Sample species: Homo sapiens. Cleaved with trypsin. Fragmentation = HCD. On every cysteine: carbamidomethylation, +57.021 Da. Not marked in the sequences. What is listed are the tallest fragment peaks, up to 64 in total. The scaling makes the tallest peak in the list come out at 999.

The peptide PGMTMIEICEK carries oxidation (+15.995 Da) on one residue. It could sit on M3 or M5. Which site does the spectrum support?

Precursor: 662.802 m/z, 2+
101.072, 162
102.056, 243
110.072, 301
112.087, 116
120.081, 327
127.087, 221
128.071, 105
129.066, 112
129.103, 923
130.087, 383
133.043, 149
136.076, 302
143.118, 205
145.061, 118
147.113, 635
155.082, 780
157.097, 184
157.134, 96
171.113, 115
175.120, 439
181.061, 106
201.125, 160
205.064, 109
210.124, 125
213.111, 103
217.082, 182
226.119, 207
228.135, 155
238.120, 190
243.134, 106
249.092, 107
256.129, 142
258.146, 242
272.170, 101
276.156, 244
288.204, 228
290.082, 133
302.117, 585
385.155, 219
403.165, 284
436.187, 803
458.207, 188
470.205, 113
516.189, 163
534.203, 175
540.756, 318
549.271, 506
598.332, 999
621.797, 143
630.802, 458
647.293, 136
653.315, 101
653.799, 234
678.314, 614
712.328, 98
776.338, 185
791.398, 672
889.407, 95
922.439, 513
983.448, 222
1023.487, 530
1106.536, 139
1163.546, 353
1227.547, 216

It is M3, and not M5, that fits b3 at 302.117, y7 at 922.439 and y8 at 1023.487. The modified site is M3, giving PGM[+15.9949]TMIEICEK.

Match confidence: 0.99
Fragment annotation: [(147.113, "y1"), (276.156, "y2"), (436.187, "y3"), (549.271, "y4"), (678.314, "y5"), (791.398, "y6"), (922.439, "y7"), (1023.487, "y8"), (1227.547, "y10"), (155.082, "b2"), (302.117, "b3"), (403.165, "b4"), (534.203, "b5"), (647.293, "b6"), (776.338, "b7"), (129.103, "y1-H2O"), (130.087, "y1-NH3"), (258.146, "y2-H2O"), (1163.546, "y10-CH4SO"), (238.120, "b3-CH4SO"), (385.155, "b4-H2O"), (470.205, "b5-CH4SO"), (127.087, "a2"), (630.802, "prec-CH4SO²⁺"), (653.799, "prec-H2O²⁺"), (205.064, "int. GM[+15.9949]"), (243.134, "int. IE"), (249.092, "int. M[+15.9949]T"), (290.082, "int. CE"), (102.056, "E immonium"), (133.043, "C(cam) immonium")]